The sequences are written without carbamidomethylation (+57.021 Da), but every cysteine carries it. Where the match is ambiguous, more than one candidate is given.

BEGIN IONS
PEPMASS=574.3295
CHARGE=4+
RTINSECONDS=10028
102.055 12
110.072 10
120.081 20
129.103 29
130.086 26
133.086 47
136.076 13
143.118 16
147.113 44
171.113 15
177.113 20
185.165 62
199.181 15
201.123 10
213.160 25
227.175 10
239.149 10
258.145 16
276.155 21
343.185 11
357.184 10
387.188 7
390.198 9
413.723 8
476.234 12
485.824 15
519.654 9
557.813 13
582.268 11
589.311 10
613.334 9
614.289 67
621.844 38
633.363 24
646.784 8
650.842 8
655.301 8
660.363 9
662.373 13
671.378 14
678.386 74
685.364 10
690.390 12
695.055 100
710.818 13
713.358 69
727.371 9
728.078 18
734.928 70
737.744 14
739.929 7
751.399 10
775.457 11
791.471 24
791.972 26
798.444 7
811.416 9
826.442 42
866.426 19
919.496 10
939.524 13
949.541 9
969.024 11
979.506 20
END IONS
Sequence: GAREAEVLLLQQRVAALAEEK (secure, 99%)
Molecular formula: C99H172N30O32
Calculated monoisotopic mass: 2293.2754 Da
Error: +5.9 ppm
Intensity explained: 59%
Backbone bonds with an ion: 9 of 20
Protein: Periplakin (PPL, O60437)
Protein positions: 1025-1045
Taxon: Homo sapiens
Neutral mass: 2293.289 Da
Peak identities:
102.055,immonium E
129.103,y1-18
130.086,y1-17
143.118,int VA-28
147.113,y1
171.113,int VA
185.165,int VL-28
199.181,int LL-28
213.160,int VL
227.175,int LL
258.145,y2-18
276.155,y2
357.184,b7^2
387.188,y3-18
413.723,b8^2
476.234,y4
557.813,y10^2
613.334,y11-17^2
614.289,b6
621.844,y11^2
678.386,y12^2
685.364,a7
713.358,b7
734.928,y13^2
791.471,y14^2
791.972,y14^2 isotope
798.444,a8
826.442,b8
939.524,b9

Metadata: Source species: Homo sapiens. Sample details: method: Q Exactive, LC-MS/MS. Proteolytic enzyme: trypsin. Precursors were fragmented using HCD.